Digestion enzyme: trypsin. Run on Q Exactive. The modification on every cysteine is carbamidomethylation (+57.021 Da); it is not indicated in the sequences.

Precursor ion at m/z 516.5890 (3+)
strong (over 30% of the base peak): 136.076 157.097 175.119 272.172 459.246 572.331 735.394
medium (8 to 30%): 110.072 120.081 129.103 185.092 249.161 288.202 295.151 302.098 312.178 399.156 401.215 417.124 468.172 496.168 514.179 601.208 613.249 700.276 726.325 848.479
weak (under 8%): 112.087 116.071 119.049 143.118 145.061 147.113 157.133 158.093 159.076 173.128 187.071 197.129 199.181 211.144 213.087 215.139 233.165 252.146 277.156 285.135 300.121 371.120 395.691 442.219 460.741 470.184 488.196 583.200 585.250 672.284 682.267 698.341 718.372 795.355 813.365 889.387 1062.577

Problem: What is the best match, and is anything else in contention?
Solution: SPN[Deamidated]GEDVLYIFHR - 98%

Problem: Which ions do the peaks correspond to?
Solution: 175.119 y1 +R, 312.178 y2 +H, 459.246 y3 +F, 572.331 y4 +I, 735.394 y5 +Y, 848.479 y6 +L, 1062.577 y8 +DV, 185.092 b2 +SP, 300.121 b3 +N[Deamidated], 601.208 b6 +GED, 700.276 b7 +V, 813.365 b8 +L, 158.093 y1-NH3, 295.151 y2-NH3, 442.219 y3-NH3, 718.372 y5-NH3, 468.172 b5-H2O, 583.200 b6-H2O, 682.267 b7-H2O, 795.355 b8-H2O, 157.097 a2, 672.284 a7, 159.076 GE-CO internal, 187.071 GE internal, 213.087 PN[Deamidated] internal, 249.161 LY-CO internal, 277.156 LY internal, 285.135 FH internal, 302.098 N[Deamidated]GE internal, 417.124 N[Deamidated]GED internal, 514.179 PN[Deamidated]GED internal, 613.249 PN[Deamidated]GEDV internal, 110.072 H immonium, 112.087 R-NH3 immonium, 120.081 F immonium, 136.076 Y immonium